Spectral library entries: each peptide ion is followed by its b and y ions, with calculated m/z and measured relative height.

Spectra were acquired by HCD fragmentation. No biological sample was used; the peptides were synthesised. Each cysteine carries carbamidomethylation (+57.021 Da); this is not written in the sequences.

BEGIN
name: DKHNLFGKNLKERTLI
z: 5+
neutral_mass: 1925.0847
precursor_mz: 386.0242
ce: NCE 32
[132.102,100] = y1
[191.098,30] = b3^2+
[244.129,20] = b2
[245.186,5] = y2
[248.119,42] = b4^2+
[304.661,25] = b5^2+
[372.236,4] = y9^3+
[378.195,10] = b6^2+
[380.240,5] = y6^2+
[381.188,24] = b3
[406.706,6] = b7^2+
[432.579,2] = b11^3+
[436.782,5] = y7^2+
[440.266,4] = y11^3+
[470.754,7] = b8^2+
[493.803,8] = y8^2+
[495.231,46] = b4
[502.335,5] = y4
[527.627,5] = b13^3+
[527.775,8] = b9^2+
[561.309,5] = b14^3+
[586.362,16] = y10^2+
[608.315,12] = b5
[631.377,17] = y5
[659.896,6] = y11^2+
[759.472,13] = y6
[812.405,2] = b7
[872.556,2] = y7
[986.599,3] = y8
END

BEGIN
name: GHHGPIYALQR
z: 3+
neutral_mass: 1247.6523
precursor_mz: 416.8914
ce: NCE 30
[175.119,26] = y1
[195.088,17] = b2
[208.634,1] = y3^2+
[243.614,42] = b5^2+
[300.156,21] = b6^2+
[303.178,27] = y2
[325.685,3] = y5^2+
[332.147,10] = b3
[381.688,11] = b7^2+
[389.168,25] = b4
[416.262,67] = y3
[417.206,27] = b8^2+
[486.221,5] = b5
[487.299,100] = y4
[599.305,29] = b6
[650.362,75] = y5
[762.368,5] = b7
[763.446,6] = y6
[833.405,2] = b8
END

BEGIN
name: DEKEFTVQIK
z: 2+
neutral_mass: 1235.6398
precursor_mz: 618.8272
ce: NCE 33
[147.113,89] = y1
[245.077,23] = b2
[260.197,56] = y2
[373.172,14] = b3
[375.669,3] = b6^2+
[388.255,31] = y3
[425.203,2] = b7^2+
[487.324,24] = y4
[489.232,4] = b8^2+
[496.792,98] = y8^2+
[502.214,43] = b4
[561.314,35] = y9^2+
[588.372,47] = y5
[649.283,10] = b5
[735.440,95] = y6
[750.330,12] = b6
[849.399,11] = b7
[864.483,100] = y7
[977.457,9] = b8
[992.578,19] = y8
END

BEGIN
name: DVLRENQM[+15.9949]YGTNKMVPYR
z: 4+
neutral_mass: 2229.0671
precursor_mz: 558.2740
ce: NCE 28
[175.119,12] = y1
[215.103,18] = b2
[218.121,6] = y3^2+
[428.220,5] = b7^2+
[435.235,35] = y3
[454.245,2] = y7^2+
[501.737,5] = b8^2+
[533.279,19] = y9^2+
[534.303,12] = y4
[613.330,3] = b5
[614.811,27] = y10^2+
[634.970,6] = y15^3+
[665.344,14] = y5
[672.664,100] = y16^3+
[688.328,16] = y11^2+
[727.373,9] = b6
[848.893,4] = b14^2+
[855.432,6] = b7
[1028.485,3] = b17^2+
END

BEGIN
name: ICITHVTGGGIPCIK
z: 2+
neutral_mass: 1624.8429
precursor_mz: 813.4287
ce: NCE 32
[147.113,14] = y1
[260.197,13] = y2
[274.122,35] = b2
[387.206,8] = b3
[420.228,11] = y3
[470.239,3] = b9^2+
[488.254,5] = b4
[498.750,3] = b10^2+
[517.280,100] = y4
[569.805,10] = y11^2+
[620.329,7] = y12^2+
[625.313,23] = b5
[630.364,3] = y5
[676.871,7] = y13^2+
[687.386,4] = y6
[724.381,30] = b6
[744.407,5] = y7
[756.887,10] = y14^2+
[801.429,16] = y8
[825.429,8] = b7
[882.450,3] = b8
[902.476,44] = y9
[939.472,3] = b9
[996.493,28] = b10
[1001.545,23] = y10
[1109.577,36] = b11
[1138.604,15] = y11
[1239.651,14] = y12
[1352.735,5] = y13
[1366.661,5] = b13
END

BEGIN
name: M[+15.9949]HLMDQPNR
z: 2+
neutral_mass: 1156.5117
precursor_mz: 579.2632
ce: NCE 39
[175.119,24] = y1
[285.102,56] = b2
[289.162,7] = y2
[386.215,28] = y3
[398.186,19] = b3
[505.745,16] = y8^2+
[514.273,98] = y4
[629.300,23] = y5
[644.253,5] = b5
[760.341,74] = y6
[873.425,100] = y7
[1010.484,8] = y8
END

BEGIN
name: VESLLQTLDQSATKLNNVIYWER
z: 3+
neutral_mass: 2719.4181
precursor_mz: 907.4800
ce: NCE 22
[175.119,9] = y1
[229.118,52] = b2
[304.162,6] = y2
[316.150,27] = b3
[429.234,23] = b4
[490.241,13] = y3
[542.318,39] = b5
[547.275,3] = y8^2+
[653.304,31] = y4
[667.864,8] = y10^2+
[670.377,21] = b6
[718.388,9] = y11^2+
[753.907,7] = y12^2+
[757.907,7] = b14^2+
[766.388,45] = y5
[771.425,10] = b7
[797.423,17] = y13^2+
[814.449,13] = b15^2+
[861.452,16] = y14^2+
[865.457,14] = y6
[871.470,15] = b16^2+
[884.509,12] = b8
[918.966,48] = y15^2+
[928.492,13] = b17^2+
[975.508,39] = y16^2+
[978.026,34] = b18^2+
[979.500,15] = y7
[999.536,6] = b9
[1026.031,94] = y17^2+
[1034.568,10] = b19^2+
[1090.061,100] = y18^2+
[1093.542,18] = y8
[1116.099,6] = b20^2+
[1146.603,68] = y19^2+
[1203.145,13] = y20^2+
[1246.661,61] = y21^2+
[1311.182,4] = y22^2+
END

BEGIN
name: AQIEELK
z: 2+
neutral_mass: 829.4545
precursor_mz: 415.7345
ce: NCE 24
[147.113,6] = y1
[200.103,50] = b2
[260.197,15] = y2
[313.187,3] = b3
[316.187,1] = y5^2+
[380.216,5] = y6^2+
[389.239,6] = y3
[442.230,1] = b4
[518.282,22] = y4
[571.272,1] = b5
[631.366,100] = y5
[684.356,1] = b6
[759.425,4] = y6
END